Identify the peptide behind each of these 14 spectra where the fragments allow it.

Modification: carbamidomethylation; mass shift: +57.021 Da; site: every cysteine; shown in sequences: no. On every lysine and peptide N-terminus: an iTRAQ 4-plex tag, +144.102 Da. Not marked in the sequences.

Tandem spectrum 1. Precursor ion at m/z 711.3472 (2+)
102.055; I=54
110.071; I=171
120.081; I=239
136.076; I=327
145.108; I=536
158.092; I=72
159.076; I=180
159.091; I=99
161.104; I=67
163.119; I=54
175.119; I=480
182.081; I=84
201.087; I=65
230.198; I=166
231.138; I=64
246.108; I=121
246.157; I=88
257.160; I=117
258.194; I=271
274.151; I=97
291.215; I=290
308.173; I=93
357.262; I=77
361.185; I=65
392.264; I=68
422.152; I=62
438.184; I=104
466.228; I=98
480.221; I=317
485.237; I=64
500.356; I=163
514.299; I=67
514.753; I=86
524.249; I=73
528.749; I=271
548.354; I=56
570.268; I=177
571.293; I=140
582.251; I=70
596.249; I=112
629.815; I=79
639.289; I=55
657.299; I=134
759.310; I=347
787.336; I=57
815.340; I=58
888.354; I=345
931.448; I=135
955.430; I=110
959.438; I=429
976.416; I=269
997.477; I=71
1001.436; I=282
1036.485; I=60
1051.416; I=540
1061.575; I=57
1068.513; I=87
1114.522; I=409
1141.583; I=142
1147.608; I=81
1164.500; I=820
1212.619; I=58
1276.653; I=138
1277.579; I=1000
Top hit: no reliable match

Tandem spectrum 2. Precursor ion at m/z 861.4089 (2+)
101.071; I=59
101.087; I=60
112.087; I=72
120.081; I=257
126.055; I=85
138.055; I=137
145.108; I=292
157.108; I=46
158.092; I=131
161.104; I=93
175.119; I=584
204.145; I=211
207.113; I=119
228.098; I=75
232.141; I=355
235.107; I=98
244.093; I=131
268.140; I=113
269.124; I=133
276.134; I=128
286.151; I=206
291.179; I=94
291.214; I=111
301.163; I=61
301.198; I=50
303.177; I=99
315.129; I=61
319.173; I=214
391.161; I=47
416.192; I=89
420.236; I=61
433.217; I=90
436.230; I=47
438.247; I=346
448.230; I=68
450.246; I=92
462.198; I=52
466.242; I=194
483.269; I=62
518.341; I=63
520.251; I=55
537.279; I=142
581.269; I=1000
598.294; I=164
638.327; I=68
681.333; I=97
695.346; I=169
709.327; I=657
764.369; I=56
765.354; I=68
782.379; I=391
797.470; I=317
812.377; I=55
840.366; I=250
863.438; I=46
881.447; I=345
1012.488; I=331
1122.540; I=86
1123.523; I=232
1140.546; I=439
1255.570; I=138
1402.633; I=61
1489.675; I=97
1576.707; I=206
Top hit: unknown

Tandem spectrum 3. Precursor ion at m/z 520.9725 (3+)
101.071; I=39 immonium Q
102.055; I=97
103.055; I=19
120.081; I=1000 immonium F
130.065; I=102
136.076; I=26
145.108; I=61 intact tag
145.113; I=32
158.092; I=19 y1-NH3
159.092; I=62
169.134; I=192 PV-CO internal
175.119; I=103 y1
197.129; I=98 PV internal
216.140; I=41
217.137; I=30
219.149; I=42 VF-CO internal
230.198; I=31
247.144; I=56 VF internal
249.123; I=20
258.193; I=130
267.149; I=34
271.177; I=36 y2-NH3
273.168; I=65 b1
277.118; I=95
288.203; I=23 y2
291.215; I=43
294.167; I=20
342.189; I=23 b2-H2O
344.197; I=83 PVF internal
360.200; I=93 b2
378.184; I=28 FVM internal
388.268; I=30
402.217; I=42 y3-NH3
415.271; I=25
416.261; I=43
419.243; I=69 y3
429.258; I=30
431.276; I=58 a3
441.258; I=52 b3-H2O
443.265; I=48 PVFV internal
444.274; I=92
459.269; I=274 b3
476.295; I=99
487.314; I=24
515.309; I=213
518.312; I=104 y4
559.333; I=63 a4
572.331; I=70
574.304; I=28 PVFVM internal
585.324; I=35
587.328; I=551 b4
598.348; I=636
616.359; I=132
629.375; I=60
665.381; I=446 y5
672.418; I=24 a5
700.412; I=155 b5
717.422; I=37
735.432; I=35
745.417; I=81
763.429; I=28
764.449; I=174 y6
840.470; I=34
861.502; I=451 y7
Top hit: QSVQIPVFVMIR
Estimated probability: 0.90
Modified residues: only the fixed ones

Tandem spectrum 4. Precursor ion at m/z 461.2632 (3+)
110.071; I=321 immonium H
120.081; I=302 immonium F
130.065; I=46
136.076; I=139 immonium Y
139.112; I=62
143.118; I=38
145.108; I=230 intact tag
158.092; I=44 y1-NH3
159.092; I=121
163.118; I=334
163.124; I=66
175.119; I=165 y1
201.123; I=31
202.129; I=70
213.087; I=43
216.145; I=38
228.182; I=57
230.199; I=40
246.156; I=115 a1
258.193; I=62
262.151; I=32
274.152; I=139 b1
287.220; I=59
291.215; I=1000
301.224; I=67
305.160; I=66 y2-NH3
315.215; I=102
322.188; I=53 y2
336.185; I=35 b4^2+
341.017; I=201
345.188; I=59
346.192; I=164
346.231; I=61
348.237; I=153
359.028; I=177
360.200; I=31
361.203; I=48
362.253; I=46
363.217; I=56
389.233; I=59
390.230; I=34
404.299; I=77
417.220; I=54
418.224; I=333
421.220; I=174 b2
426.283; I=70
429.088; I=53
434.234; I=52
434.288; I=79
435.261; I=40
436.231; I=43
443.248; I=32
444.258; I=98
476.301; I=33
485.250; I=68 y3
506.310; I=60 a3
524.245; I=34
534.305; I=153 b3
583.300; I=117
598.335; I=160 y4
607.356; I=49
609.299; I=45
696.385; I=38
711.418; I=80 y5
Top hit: EFIHILYFR
Estimated probability: 0.98
Modified residues: only the fixed ones
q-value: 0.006
Organism: Mus musculus

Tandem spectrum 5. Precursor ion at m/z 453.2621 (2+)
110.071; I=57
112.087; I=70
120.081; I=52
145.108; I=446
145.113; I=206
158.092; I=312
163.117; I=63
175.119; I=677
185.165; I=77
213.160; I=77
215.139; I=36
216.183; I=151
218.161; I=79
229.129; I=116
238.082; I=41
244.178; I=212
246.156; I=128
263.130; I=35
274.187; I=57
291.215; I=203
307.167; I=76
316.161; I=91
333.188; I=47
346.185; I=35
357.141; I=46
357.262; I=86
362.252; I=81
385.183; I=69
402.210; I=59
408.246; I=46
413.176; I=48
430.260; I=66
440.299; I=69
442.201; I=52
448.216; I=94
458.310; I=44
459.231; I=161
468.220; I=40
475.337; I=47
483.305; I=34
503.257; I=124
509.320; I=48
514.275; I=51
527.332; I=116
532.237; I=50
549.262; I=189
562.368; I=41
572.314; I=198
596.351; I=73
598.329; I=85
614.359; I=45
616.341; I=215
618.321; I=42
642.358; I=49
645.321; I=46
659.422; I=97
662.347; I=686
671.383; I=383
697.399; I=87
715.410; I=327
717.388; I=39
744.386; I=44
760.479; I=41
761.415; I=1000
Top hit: no reliable match

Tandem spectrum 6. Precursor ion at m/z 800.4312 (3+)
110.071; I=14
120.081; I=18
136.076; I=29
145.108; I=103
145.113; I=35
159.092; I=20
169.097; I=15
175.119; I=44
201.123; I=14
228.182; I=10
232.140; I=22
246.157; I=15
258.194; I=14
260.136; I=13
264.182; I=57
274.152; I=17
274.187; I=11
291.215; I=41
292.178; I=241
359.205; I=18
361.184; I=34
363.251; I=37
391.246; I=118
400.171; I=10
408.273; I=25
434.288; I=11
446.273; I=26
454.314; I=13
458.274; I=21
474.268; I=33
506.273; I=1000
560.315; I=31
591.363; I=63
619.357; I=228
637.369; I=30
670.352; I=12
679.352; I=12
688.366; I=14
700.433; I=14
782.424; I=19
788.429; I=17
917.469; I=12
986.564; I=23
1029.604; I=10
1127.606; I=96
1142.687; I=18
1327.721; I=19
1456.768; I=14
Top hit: no confident match

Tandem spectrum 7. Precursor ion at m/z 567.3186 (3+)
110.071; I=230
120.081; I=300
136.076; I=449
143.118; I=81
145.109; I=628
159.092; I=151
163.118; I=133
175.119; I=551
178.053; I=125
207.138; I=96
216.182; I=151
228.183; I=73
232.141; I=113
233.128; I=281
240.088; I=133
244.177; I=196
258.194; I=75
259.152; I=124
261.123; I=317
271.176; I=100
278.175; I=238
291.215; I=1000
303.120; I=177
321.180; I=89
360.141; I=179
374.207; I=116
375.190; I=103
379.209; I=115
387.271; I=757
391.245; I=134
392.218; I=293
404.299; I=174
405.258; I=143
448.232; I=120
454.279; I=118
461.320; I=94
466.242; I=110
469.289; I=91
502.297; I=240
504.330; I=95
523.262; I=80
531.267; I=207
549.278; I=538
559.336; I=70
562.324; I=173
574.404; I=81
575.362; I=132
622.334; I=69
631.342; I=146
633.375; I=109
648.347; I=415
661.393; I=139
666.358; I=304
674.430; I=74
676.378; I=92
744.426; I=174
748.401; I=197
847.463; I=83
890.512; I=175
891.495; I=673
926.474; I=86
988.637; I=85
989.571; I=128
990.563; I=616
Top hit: unknown

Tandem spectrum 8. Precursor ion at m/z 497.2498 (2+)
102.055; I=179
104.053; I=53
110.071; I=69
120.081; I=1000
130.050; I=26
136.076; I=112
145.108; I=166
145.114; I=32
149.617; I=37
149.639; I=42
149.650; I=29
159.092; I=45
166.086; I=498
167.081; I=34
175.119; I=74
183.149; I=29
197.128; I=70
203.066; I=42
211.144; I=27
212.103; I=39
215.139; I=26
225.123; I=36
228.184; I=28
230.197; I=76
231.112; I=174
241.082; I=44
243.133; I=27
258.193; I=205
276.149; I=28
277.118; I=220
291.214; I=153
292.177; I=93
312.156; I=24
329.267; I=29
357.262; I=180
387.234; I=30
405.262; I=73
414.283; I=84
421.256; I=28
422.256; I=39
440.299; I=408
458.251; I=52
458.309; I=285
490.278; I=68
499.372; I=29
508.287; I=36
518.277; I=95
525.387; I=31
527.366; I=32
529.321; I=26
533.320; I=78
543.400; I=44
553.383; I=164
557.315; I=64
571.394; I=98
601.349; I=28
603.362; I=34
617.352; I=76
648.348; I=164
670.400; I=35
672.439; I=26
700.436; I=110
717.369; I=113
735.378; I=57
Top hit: no peptide assigned

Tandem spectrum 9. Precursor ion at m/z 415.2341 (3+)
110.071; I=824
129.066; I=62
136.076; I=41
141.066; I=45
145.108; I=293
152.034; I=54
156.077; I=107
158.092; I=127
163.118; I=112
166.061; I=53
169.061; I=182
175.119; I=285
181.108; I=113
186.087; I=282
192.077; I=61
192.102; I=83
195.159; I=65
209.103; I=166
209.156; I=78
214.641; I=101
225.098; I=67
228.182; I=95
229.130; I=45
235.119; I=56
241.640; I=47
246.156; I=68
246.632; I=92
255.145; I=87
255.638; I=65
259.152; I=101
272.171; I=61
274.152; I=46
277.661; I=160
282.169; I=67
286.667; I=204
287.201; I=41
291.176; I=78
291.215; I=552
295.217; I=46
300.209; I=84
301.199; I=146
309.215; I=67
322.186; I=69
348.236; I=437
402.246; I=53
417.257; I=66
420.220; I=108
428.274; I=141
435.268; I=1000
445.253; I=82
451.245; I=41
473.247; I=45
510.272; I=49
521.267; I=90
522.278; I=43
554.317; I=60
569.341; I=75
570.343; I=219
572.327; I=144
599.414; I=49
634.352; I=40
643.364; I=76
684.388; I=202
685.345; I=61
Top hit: no peptide assigned

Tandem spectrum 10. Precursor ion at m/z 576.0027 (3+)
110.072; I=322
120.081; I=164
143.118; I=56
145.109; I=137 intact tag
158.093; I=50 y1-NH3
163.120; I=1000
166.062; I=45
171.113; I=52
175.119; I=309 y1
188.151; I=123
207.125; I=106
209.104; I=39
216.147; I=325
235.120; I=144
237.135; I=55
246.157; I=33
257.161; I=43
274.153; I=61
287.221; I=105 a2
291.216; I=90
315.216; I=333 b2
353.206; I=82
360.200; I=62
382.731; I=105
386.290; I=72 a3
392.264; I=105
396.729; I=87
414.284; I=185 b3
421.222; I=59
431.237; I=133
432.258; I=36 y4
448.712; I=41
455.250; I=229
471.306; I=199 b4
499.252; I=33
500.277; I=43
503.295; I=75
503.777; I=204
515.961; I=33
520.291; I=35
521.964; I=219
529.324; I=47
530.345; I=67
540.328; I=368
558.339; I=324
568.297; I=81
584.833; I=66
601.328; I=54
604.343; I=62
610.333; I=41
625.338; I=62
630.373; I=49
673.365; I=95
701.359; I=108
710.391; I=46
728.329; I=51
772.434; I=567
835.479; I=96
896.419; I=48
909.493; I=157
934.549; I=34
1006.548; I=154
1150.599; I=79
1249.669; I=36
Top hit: IGVGGRVGGPSRGSGLR
Estimated probability: 0.75
Close rivals: other (0.25)

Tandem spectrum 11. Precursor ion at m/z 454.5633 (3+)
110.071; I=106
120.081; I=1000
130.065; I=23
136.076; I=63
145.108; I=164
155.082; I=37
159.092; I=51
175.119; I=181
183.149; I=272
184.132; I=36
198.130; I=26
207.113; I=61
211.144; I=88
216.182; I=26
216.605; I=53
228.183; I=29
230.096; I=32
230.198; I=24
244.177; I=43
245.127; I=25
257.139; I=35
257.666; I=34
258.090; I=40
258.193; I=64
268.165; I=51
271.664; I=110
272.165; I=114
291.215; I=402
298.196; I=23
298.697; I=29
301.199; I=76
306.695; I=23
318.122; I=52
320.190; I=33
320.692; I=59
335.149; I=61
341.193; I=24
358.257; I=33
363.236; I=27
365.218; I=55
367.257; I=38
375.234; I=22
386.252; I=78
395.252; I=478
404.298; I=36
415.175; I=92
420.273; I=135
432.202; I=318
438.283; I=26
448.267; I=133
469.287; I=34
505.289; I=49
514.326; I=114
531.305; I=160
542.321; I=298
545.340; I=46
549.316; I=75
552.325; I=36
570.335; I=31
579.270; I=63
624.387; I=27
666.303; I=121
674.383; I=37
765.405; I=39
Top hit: no peptide assigned

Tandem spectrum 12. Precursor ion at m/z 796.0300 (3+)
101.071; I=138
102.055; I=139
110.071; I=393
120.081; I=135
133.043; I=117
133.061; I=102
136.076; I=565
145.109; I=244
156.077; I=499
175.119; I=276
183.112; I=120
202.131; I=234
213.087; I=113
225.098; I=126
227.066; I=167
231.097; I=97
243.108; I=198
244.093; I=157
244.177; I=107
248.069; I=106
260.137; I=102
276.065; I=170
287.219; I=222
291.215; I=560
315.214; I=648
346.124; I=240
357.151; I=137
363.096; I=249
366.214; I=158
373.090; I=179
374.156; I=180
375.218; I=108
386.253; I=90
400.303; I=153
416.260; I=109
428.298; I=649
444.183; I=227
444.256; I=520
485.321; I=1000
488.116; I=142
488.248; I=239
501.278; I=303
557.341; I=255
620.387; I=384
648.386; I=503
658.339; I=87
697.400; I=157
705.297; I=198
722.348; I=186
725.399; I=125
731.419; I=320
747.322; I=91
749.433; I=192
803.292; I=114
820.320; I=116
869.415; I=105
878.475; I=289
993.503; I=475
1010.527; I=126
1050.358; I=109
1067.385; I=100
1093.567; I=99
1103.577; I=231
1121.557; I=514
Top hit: none found

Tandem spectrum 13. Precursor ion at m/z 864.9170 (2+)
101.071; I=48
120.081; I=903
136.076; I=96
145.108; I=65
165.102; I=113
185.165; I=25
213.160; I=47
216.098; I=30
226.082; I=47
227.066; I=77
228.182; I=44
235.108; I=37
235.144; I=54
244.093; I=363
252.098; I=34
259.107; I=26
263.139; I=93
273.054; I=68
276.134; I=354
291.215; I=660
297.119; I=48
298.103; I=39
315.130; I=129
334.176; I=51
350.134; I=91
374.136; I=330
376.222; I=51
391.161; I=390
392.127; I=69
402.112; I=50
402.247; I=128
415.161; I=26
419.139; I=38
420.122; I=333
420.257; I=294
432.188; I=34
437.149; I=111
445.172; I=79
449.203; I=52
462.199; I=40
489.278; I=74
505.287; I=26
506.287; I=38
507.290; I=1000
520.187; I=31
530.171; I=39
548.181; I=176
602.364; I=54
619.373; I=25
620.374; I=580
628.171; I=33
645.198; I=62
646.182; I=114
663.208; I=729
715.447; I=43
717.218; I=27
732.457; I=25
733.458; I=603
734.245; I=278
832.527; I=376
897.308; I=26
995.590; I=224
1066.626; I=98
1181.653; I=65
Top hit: unassigned

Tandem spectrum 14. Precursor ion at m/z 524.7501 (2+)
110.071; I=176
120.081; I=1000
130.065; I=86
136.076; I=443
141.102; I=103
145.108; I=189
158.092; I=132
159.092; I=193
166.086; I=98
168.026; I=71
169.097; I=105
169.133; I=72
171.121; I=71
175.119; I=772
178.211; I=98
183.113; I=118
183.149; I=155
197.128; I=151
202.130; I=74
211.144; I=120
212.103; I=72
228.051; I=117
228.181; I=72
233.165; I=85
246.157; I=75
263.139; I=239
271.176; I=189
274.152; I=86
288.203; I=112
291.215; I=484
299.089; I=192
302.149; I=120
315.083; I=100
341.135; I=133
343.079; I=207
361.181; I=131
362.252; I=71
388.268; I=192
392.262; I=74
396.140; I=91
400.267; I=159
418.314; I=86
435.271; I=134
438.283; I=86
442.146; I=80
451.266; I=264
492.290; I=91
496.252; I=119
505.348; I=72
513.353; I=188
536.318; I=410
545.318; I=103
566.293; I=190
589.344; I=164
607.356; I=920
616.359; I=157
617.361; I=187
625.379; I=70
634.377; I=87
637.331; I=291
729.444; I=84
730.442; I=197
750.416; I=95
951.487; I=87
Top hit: no confident match

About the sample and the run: The sample was obtained from Mus musculus. Experimental condition: material: sperm; itraq mix: Cmtm4 knockout and wild type. Enzyme: trypsin. Acquired on Q Exactive.